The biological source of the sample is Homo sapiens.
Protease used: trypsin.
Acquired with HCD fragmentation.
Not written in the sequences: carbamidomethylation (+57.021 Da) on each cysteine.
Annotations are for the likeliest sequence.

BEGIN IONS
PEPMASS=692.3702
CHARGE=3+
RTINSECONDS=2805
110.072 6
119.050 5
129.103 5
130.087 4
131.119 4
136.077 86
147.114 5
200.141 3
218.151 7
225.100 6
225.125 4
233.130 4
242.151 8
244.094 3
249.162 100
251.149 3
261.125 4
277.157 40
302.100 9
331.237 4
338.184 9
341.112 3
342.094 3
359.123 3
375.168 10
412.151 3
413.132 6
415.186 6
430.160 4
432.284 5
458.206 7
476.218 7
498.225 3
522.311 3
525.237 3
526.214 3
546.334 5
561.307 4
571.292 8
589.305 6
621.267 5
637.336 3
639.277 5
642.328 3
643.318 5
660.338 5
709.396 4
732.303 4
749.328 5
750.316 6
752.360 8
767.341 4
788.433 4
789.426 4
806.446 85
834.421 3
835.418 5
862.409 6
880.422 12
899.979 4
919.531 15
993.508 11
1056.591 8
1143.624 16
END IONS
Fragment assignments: y1 +K (147.114), y2 +A (218.151), y3 +L (331.237), y4 +T (432.284), y5 +N (546.334), y6 +Y (709.396), y7 +P (806.446), y8 +I (919.531), y9 +H (1056.591), y10 +S (1143.624), y16++ (899.979), b2 +LY (277.157), y1-H2O (129.103), y1-NH3 (130.087), y2-H2O (200.141), y7-H2O (788.433), y7-NH3 (789.426), a2 (249.162), SH internal (225.100), PY-CO internal (233.130), LQ internal (242.151), QD internal (244.094), PY internal (261.125), DN[Deamidated]A internal (302.100), ISH internal (338.184), QDN[Deamidated] internal (359.123), PYN internal (375.168), DN[Deamidated]AI internal (415.186), QDN[Deamidated]A internal (430.160), PYNT internal (476.218), PYNTL internal (589.305), PYNTLA internal (660.338), imm H (110.072), imm Y (136.077)
Interpretation: LYLQDN[Deamidated]AISHIPYNTLAK
Certainty: fair
Other candidates: LYLQ[Deamidated]DNAISHIPYNTLAK, speculative
The fragments leave the site open.
Organism: Homo sapiens
Precursor neutral mass: 2074.089 Da